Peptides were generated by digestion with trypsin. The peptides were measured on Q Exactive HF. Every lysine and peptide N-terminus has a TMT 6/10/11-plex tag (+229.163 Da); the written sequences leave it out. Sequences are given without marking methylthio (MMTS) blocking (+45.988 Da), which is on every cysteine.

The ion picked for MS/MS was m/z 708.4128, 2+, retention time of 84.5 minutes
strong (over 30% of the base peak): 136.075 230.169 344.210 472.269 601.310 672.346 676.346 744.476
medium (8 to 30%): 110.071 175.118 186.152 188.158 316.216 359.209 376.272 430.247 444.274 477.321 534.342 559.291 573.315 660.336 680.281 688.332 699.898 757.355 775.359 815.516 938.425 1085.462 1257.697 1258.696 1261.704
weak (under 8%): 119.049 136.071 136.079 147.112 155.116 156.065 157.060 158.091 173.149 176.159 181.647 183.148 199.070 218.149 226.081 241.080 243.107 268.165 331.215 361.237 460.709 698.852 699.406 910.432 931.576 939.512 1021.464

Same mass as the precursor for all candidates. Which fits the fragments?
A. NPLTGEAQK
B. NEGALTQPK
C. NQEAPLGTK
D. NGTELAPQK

NQEAPLGTK, option C. Matched b and y ions by option: 2 for A, 4 for B, 10 for C and 2 for D.

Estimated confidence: 99%
Annotated peaks: y1 +K 376.272, y2 +T 477.321, y3 +G 534.342, y5 +PL 744.476, y6 +A 815.516, b1 +N 344.210, b2 +Q 472.269, b3 +E 601.310, b4 +A 672.346, b7 +PLG 939.512, a1 316.216, a2 444.274, a3 573.315, precursor-H2O^2+ 699.406, precursor-NH3^2+ 699.898, internal PLG 268.165, intact tag 230.169